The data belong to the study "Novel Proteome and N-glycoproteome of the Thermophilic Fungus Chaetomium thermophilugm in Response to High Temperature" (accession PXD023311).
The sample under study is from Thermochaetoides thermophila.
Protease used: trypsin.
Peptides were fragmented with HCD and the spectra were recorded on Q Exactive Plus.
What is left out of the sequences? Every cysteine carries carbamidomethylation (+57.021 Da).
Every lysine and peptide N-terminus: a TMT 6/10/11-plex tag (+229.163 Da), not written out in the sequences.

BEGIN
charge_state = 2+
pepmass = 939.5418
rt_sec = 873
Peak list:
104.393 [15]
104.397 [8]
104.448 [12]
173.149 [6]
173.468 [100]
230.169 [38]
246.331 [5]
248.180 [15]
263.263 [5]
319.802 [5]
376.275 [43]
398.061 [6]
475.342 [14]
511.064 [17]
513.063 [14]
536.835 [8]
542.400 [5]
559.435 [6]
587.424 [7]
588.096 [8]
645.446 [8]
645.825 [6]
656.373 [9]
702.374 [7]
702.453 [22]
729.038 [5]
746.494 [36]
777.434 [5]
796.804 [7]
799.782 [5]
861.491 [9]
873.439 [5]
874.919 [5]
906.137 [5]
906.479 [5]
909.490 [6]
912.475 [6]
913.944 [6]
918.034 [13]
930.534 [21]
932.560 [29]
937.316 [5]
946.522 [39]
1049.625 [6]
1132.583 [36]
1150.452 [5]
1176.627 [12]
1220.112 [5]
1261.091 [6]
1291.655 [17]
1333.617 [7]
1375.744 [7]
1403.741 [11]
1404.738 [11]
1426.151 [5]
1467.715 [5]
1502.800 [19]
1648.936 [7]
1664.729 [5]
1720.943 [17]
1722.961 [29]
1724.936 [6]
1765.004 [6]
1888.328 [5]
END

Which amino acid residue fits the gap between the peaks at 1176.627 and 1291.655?
The distance between the peaks is 115.028, which fits the residue mass of aspartate (D), 115.027.

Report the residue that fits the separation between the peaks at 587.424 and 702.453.
That is a gap of 115.029, so it matches aspartate (D) (residue mass 115.027).

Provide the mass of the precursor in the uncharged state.
Evaluating 2 × (m/z − 1.00728) gives 1877.069 Da.

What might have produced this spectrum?
- KDEDADTGLVK: very strong, 99%

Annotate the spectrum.
230.169 is whole tag, 376.275 is y1, 475.342 is y2, 559.435 is a1, 587.424 is b1, 645.446 is y4, 645.825 is b8 2+, 702.374 is b9 2+, 702.453 is b2, 746.494 is y5, 930.534 is precursor-H2O 2+, 932.560 is y7, 946.522 is b4, 1132.583 is b6, 1176.627 is y9, 1291.655 is y10, 1375.744 is a9, 1403.741 is b9, 1404.738 is b9 13C, 1502.800 is b10

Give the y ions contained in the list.
y1, y2, y4, y5, y7, y9 and y10.

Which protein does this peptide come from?
Coatomer subunit gamma (CTHT_0012100, G0S125, Chaetomium thermophilum), residues 6 to 16.